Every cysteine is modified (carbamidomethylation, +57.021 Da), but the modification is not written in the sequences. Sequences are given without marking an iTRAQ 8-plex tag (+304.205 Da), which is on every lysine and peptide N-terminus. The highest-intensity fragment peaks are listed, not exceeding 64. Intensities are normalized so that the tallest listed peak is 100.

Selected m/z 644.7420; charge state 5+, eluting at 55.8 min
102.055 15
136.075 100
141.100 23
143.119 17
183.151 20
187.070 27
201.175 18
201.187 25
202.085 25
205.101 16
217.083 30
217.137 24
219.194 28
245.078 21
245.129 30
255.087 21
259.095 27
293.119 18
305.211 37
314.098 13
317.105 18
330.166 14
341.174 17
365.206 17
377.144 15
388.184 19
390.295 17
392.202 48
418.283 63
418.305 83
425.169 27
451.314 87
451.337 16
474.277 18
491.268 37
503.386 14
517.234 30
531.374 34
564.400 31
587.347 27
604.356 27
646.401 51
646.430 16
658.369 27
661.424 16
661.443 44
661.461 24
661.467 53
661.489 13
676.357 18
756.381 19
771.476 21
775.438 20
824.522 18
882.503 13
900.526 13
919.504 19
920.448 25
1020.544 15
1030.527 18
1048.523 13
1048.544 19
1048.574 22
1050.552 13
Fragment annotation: 451.314 is y1 +K, 564.400 is y2 +L, 661.461 is y3 +P, 824.522 is y4 +Y, 418.305 is b1 +L, 531.374 is b2 +I, 646.401 is b3 +D, 775.438 is b4 +E, 919.504 is b6 +SG, 1048.544 is b7 +E, 882.503 is y13-NH3²⁺, 1030.527 is b7-H2O, 390.295 is a1, 503.386 is a2, 1020.544 is a7, 330.166 is internal ISE, 102.055 is Imm-E, 136.075 is Imm-Y, 305.211 is tag ion
Leading candidate: LIDESGEPFFVLNSDVISEYPLK
ID confidence: probable
Competing matches: n/a
Elemental formula: C135[13C]14H231N31[15N]2O45
Theoretical neutral mass: 3218.7212 Da
Backbone bonds with an ion: 10 of 22
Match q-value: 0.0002
From protein: mannose-1-phosphate guanylyltransferase (Ahy_A07g032032, A0A444YCY5)
Organism: Arachis hypogaea
Neutral mass: 3218.674 Da

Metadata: Sample from Arachis hypogaea. Experimental condition: run type: fraction series; material: shell; extract: high-pH reversed-phase peptide fraction; itraq channels: mixed treatment conditions. Proteins were subjected to digestion with trypsin. For these measurements the instrument was TripleTOF 5600.